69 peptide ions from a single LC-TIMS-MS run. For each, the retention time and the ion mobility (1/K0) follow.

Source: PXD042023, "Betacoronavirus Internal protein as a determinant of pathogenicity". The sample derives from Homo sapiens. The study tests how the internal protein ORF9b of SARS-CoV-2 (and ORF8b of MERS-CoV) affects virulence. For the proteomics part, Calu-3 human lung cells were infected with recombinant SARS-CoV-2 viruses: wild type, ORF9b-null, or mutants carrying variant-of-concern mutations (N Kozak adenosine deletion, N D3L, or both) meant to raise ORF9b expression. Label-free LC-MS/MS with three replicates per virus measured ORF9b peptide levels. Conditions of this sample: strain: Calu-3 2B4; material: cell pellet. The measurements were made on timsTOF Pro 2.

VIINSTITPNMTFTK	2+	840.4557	41.0	1.077
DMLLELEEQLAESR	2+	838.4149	52.9	1.084
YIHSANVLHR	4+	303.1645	13.5	0.670
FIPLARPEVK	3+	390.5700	27.8	0.781
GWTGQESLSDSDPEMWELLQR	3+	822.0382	49.2	1.019
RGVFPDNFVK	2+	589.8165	30.7	0.903
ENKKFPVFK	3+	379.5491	16.2	0.743
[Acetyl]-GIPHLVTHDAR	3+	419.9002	15.9	0.758
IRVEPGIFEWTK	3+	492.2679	40.6	0.764
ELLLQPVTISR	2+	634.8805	41.0	0.957
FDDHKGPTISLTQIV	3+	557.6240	42.1	0.794
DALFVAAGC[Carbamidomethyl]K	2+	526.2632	33.6	0.855
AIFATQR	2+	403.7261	17.5	0.779
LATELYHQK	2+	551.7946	15.7	0.884
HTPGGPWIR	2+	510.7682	18.3	0.839
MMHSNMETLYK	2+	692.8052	22.0	0.965
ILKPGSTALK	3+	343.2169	16.1	0.699
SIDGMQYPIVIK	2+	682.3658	41.2	0.958
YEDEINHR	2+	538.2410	9.9	0.840
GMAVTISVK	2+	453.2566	28.3	0.807
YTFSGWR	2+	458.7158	30.2	0.803
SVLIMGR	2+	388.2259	25.3	0.756
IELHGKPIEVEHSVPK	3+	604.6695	21.9	0.873
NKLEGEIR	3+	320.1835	18.5	0.688
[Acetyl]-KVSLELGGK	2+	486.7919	18.4	0.820
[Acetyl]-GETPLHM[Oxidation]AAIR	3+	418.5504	35.9	0.754
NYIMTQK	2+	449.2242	15.3	0.784
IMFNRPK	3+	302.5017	15.2	0.673
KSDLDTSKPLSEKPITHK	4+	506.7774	14.0	0.833
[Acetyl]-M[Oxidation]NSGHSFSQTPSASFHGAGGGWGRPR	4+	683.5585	26.8	0.945
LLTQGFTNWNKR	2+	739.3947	31.2	1.052
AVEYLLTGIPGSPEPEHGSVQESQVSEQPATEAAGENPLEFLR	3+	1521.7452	50.6	1.259
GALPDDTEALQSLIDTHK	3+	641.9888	43.4	0.885
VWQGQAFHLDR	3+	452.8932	28.8	0.766
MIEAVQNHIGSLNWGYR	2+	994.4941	39.4	1.185
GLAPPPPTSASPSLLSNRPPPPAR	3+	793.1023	35.0	1.039
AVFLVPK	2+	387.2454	30.3	0.750
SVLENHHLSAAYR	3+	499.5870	18.4	0.842
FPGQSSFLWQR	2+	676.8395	41.1	0.970
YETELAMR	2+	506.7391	23.3	0.843
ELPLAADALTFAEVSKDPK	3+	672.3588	46.4	0.991
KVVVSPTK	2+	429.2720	4.5	0.785
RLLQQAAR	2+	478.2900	10.0	0.837
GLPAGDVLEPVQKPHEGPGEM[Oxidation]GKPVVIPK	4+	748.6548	33.2	1.048
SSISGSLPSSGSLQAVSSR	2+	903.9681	33.6	1.140
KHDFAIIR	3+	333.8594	16.1	0.708
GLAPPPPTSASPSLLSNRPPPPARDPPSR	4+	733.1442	32.5	0.966
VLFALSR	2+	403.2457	34.4	0.778
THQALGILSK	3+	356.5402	20.0	0.736
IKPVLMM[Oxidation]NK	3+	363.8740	17.2	0.737
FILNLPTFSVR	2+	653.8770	51.0	0.946
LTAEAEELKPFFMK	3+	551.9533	41.4	0.893
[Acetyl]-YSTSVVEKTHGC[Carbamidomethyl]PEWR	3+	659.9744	28.7	0.855
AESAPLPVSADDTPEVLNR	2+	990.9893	39.3	1.149
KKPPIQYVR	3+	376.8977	11.0	0.748
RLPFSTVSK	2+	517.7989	20.9	0.847
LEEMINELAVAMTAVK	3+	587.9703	52.2	0.870
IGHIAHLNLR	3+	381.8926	19.3	0.763
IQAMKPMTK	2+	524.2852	13.3	0.849
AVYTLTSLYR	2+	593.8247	38.0	0.925
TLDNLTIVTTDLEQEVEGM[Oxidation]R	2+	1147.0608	51.2	1.237
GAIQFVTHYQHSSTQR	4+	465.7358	21.5	0.761
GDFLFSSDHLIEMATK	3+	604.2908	46.2	0.852
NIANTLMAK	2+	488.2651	26.2	0.823
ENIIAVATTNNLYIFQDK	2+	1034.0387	49.3	1.232
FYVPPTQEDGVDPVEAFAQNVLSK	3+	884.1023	53.3	0.978
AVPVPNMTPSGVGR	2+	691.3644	32.5	0.945
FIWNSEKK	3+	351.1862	20.0	0.701
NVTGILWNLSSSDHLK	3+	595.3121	42.8	0.858